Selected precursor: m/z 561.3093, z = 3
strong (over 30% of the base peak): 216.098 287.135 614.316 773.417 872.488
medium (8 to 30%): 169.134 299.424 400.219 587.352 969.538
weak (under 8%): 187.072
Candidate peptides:
* (cam)-TGAIVDVPVGEELLGR, 70%
Measured neutral mass: 1680.906 Da
Ion assignments: y5 = 587.35, y7 = 773.42, y8 = 872.49, y9 = 969.54, b2 = 216.10, b3 = 287.14, b4 = 400.22, b6 = 614.32, internal-GE = 187.07

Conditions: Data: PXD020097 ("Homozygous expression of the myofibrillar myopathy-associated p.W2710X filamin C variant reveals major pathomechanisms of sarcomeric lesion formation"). The material is from Mus musculus. Proteins were subjected to digestion with trypsin. Measurements were performed with Q Exactive as the instrument.